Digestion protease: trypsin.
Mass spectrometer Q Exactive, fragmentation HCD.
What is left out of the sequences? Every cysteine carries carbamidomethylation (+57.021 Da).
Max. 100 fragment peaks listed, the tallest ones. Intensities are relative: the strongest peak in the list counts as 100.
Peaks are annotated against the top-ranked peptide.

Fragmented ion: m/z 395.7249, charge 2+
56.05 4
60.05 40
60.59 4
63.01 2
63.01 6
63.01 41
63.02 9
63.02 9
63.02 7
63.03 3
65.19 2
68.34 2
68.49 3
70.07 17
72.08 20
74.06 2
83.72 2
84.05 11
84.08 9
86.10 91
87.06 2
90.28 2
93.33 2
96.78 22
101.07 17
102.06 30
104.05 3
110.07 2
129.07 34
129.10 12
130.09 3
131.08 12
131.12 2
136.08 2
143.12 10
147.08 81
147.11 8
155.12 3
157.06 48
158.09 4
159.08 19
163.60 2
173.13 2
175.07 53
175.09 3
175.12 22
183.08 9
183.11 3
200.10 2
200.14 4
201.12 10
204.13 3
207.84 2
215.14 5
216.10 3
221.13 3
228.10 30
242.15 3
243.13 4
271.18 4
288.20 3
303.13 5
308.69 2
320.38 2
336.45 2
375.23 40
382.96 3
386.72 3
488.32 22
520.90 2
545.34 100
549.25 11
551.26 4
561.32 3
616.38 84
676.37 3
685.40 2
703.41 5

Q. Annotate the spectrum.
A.
ion	m/z
L/I immonium	86.10
y5	616.38
a2	147.08
b2	175.07
b2-H2O	157.06
a1	60.05
y3	375.23
y1	175.12
y4	488.32
Q immonium	101.07
Q-NH3 immonium	84.05
int(LS)	201.12
b3	303.13
y6	703.41
y1-NH3	158.09
y2-NH3	271.18
int(SQ)	216.10
int(LS-H2O)	183.11
y2	288.20
precursor-H2O++	386.72
int(QL)	242.15
y6-H2O	685.40
y5++	308.69
int(LS-CO)	173.13

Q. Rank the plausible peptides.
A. SSQLSLR
Conf.: high

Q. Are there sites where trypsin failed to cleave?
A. Missed sites: 0.

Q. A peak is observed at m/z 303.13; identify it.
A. m/z 303.13 = b3; the first 3 residues (SSQ), charge 1+.

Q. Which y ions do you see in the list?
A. y1, y2, y3, y4, y5 and y6.

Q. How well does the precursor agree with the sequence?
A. The mass error is +1.0 ppm, as the calculated m/z is 395.7245.